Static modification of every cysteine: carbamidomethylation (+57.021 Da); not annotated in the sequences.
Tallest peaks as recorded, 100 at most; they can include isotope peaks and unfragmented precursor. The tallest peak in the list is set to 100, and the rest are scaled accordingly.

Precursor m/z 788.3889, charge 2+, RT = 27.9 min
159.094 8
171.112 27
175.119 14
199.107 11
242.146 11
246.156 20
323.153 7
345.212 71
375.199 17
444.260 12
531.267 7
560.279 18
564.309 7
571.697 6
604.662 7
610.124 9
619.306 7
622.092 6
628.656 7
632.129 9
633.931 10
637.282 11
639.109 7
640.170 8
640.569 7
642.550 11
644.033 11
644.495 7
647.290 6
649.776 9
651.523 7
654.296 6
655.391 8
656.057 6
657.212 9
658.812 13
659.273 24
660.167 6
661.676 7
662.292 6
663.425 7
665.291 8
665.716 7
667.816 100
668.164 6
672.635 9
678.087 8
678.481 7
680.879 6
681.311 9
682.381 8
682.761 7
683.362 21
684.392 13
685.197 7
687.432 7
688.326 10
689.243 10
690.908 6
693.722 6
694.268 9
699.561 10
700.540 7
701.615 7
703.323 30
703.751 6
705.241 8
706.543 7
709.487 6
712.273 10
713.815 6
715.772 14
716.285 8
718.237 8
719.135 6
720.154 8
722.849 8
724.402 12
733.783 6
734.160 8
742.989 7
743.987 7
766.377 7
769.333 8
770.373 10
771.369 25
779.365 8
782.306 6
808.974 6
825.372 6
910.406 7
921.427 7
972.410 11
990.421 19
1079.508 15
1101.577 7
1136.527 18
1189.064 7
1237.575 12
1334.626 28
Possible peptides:
  GLAPTGGTECTSVPTK, highly likely, 90%
Mods: only the fixed ones
Elemental formula: C65H110N18O25S
Theoretical neutral mass: 1574.7610 Da
Error: +1.4 ppm
Protein match: Uncharacterized protein (TGME49_215380, S8ESR9)
Species: Toxoplasma gondii
Residues the ladder does not order: G1-L2, G7-T8, E9-V13, P14-K16
Fragment matches: 171.112 b2, 242.146 b3, 345.212 y3, 658.812 y13-H2O 2+, 667.816 y13 2+, 703.323 y14 2+, 766.377 b9-H2O, 921.427 y8, 1079.508 y10, 1136.527 y11, 1237.575 y12, 1334.626 y13

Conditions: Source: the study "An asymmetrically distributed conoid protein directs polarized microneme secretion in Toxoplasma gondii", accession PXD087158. Organism of origin: Toxoplasma gondii ME49. Proximity-labelling proteomics in Toxoplasma gondii to map protein neighbourhoods of the inner conoid. CF5-TurboID samples were compared with cytosolic TurboID controls, and N- and C-terminal ICAT TurboID fusions were compared with matching controls, with two to three biological replicates each. Biotinylated proteins enriched on streptavidin magnetic beads, separated by SDS-PAGE, in-gel reduced, alkylated and trypsin-digested; peptides analysed by LC-MS/MS on Orbitrap Astral and Orbitrap Eclipse. Conditions of this sample: extract: streptavidin enrichment of biotinylated proteins, in-gel tryptic digest. Digested with trypsin.